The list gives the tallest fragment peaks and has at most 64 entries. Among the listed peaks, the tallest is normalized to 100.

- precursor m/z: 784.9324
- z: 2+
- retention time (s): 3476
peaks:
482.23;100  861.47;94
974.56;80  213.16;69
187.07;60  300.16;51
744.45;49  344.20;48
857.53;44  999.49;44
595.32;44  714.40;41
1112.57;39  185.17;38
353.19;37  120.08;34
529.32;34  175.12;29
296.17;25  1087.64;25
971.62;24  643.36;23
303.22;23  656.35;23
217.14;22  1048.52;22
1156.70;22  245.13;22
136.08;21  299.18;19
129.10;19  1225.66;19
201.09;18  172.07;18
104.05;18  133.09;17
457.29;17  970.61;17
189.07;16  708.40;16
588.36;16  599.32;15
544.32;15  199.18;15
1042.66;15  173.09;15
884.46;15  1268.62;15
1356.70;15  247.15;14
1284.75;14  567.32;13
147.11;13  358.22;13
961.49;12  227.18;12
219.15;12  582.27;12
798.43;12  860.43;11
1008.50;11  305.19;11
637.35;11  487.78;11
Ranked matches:
  VLMLIDDIGDLSHK (prob. 0.99)
Chemical formula: C69H117N17O22S | Monoisotopic mass: 1567.8280 Da | Explained intensity: 24% | From protein: LysR family transcriptional regulator (BTBSAS_20167, A0A1D2KZ27) | Residues: 71-84
Assigned peaks:
147.11: y1
599.32: y5
656.35: y6
884.46: y8
999.49: y9
1112.57: y10
1225.66: y11
1356.70: y12
213.16: b2
344.20: b3
457.29: b4
129.10: y1-18
185.17: a2
358.22: internal-LML
104.05: immonium M

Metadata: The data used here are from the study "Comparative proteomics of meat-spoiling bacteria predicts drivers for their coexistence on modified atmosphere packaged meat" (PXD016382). Recorded for this sample: material: bacterial cells; medium: meat simulation medium; time: exponential growth phase. Digestion of the proteins employed trypsin. Acquired on Q Exactive HF-X with HCD.